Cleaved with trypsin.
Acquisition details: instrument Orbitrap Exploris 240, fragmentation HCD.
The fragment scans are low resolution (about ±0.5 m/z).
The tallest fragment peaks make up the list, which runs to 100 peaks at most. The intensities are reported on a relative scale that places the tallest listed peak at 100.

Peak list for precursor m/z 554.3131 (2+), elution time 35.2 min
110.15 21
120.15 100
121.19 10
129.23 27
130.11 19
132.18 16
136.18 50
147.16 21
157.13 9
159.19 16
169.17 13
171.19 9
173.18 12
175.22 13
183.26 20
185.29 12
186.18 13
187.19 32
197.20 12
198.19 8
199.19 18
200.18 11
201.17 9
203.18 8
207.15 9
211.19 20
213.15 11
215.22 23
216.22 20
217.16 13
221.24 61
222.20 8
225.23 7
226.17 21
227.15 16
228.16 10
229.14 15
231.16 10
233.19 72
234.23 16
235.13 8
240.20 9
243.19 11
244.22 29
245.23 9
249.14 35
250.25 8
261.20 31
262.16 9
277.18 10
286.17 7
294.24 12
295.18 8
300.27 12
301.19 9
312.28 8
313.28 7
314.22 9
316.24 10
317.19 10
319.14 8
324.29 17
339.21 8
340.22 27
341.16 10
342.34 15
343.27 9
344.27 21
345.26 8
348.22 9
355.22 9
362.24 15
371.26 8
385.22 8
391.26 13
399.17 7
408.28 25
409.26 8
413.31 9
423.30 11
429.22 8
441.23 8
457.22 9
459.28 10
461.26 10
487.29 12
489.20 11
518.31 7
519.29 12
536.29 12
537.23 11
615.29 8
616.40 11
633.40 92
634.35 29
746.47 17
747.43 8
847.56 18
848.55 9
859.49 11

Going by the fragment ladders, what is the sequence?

Precursor m/z 554.3131, charge 2+, neutral mass 1106.612 Da.

The y series goes from the C-terminus, and its starting value is water plus a proton (19.018):
y1 147.16: +128.14 = K/Q
y2 294.24: +147.08 = F
y3 408.28: +114.04 = N
y4 536.29: +128.01 = K/Q
y5 633.40: +97.11 = P
y6 746.47: +113.07 = L/I
y7 847.56: +101.09 = T
Step from the last y ion to MH+: 260.06 = a gap (could be E + M, or F + L/I, or L/I + M(+15.99), or P + Y, in either order)

Starting from a proton (1.007), the b series reads from the N-terminus:
b2 261.20: +260.19 = a gap (could be E + M, or F + L/I, or L/I + M(+15.99), or P + Y, in either order)
b3 362.24: +101.04 = T

Together the steps give [260.19 Da]TLP(K/Q)NF(K/Q), with each open stretch written as its mass. Each L may be isoleucine.

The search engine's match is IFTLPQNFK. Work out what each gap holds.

Gap 260.19 -> IF (260.152)
Peptide mass: 1106.612 Da (calculated).

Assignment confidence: confident
Annotation: 120.15 (imm. F), 147.16 (y1), 233.19 (a2), 243.19 (b2-H2O), 261.20 (b2), 277.18 (y2-NH3), 294.24 (y2), 344.27 (b3-H2O), 362.24 (b3), 391.26 (y3-NH3), 408.28 (y3), 409.26 (y3 13C), 518.31 (y4-H2O), 519.29 (y4-NH3), 536.29 (y4), 615.29 (y5-H2O), 616.40 (y5-NH3), 633.40 (y5), 634.35 (y5 13C), 746.47 (y6), 747.43 (y6 13C), 847.56 (y7), 848.55 (y7 13C)